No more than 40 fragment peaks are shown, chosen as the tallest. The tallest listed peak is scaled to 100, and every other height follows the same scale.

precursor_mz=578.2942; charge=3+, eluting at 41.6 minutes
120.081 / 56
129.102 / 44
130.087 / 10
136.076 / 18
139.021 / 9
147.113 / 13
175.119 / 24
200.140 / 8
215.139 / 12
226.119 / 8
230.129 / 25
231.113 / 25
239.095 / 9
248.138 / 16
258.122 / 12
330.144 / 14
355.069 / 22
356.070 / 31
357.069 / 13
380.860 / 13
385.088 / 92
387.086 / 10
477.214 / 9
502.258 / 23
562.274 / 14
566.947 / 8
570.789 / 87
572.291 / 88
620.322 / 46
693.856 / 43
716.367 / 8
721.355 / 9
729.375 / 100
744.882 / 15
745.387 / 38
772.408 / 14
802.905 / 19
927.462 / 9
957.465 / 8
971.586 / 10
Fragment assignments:
175.12	y1 +R
716.37	y7
502.26	y9++ +MR
570.79	y10++ +H
620.32	y11++ +V
693.86	y12++ +F
729.38	y13++ +A
802.91	y14++ +F
562.27	y10-NH3++
258.12	b2-H2O
330.14	b3-NH3
477.21	b4-NH3
248.14	a2
572.29	precursor-H2O+++
120.08	imm. F
Assignment: QFAFVHMRENAGAVR - near certain, 99%
PTMs: none
Calculated mass: 1731.8627 Da
Precursor error: -1.1 ppm
Matched intensity: 54%
Bond coverage: 8 of 14
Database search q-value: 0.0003
Stretches of unproven order: M7-R8, E9-V14

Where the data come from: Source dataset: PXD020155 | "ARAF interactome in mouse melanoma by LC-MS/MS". The sample originates from Mus musculus. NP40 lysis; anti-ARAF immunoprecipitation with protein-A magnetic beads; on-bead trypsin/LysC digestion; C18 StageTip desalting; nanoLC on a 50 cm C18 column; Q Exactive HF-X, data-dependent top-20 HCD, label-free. Recorded for this sample: strain: NRAS-mutated mouse melanoma cells; material: cultured melanoma cells; medium: HAM F-12 with 10% fetal bovine serum; extract: anti-ARAF immunoprecipitation, on-bead tryptic digest. The protease here was trypsin. Which instrument and fragmentation? Q Exactive HF-X and HCD.